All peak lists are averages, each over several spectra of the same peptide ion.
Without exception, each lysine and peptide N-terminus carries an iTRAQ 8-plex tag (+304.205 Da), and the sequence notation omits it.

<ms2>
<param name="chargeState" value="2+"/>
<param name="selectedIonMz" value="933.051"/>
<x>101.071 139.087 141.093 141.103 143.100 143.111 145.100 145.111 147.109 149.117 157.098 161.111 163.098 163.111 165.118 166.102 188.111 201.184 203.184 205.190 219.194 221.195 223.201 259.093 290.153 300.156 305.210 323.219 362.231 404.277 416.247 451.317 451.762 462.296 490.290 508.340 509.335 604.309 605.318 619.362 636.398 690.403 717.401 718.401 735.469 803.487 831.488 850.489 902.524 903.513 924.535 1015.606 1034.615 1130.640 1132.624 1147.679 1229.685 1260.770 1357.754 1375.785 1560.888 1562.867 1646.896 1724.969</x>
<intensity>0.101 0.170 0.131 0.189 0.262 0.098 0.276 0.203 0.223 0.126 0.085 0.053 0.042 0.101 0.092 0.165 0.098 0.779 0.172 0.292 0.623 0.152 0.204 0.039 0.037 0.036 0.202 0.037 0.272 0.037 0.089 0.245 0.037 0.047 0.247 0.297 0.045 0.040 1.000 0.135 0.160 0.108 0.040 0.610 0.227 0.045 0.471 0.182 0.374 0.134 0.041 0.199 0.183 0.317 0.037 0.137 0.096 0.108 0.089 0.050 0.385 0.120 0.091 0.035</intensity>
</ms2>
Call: GQDIIALDVQGK
Confidence in the match: 0.99
Other candidates: nothing close
Modified residues: only the fixed ones | Chemical formula: C68[13C]14H141N21[15N]2O25 | Monoisotopic mass: 1864.0879 Da | Matched intensity: 53% | Backbone bonds with an ion: 11 of 11 | Stretches of unproven order: none
Interpreted peaks: 101.071 imm. Q, 300.156 int(ALD), 305.210 tag ion, 362.231 b1, 451.317 y1, 462.296 a2, 490.290 b2, 508.340 y2, 509.335 y2 isotope, 605.318 b3, 619.362 y3-NH3, 636.398 y3, 690.403 a4, 718.401 b4, 735.469 y4, 803.487 a5, 831.488 b5, 850.489 y5, 902.524 b6, 903.513 b6 isotope, 924.535 precursor-NH3²⁺, 1015.606 b7, 1034.615 y7, 1130.640 b8, 1147.679 y8, 1229.685 b9, 1260.770 y9, 1357.754 b10, 1375.785 y10

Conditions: This sample is of Escherichia coli origin. Peptides were fragmented with HCD.